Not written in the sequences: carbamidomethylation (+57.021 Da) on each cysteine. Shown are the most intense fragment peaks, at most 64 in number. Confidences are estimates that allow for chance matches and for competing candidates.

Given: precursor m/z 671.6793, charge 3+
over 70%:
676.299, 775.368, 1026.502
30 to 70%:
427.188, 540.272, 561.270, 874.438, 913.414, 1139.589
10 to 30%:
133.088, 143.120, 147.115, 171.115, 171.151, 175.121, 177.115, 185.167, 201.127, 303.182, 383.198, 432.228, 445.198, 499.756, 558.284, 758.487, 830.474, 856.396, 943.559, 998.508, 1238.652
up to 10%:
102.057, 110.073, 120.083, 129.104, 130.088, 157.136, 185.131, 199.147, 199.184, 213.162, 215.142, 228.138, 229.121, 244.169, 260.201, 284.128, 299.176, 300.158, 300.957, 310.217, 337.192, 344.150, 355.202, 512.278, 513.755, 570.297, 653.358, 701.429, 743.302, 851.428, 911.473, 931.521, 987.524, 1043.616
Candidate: DIDFHDLGLLVVDEEQR, probability 99%
Chemical formula: C88H137N23O31; Calculated monoisotopic mass: 2011.9851 Da; Precursor error: +15.4 ppm; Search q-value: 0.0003; Protein match: Transcription-repair-coupling factor (mfd, A0AAW8R9C1); Protein positions: 738-754; Taxon: Carnobacterium divergens; Precursor neutral mass: 2012.016 Da; Stretches of unproven order: D1-I2, F4-D6
Annotation:
102.057,Imm-E
110.073,Imm-H
120.083,Imm-F
143.120,internal LG-CO
171.115,internal LG
171.151,internal VV-CO
175.121,y1
185.167,internal LV-CO
199.147,internal VV
201.127,a2
213.162,internal LV
229.121,b2
303.182,y2
344.150,b3
432.228,y3
513.755,b9^2
561.270,y4
570.297,b10^2
676.299,y5
743.302,b6
775.368,y6
856.396,b7
874.438,y7
913.414,b8
987.524,y8
998.508,a9
1026.502,b9
1139.589,b10
1238.652,b11

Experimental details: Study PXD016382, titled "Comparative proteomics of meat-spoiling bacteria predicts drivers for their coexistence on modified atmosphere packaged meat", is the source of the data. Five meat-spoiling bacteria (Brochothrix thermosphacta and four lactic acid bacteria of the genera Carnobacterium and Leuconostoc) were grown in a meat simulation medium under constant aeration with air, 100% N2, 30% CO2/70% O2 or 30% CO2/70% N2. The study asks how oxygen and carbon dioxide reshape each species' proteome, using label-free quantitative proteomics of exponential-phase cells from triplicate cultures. Sample conditions: material: bacterial cells; medium: meat simulation medium; time: exponential growth phase. For digestion, trypsin was used. Setup: Q Exactive HF-X, HCD.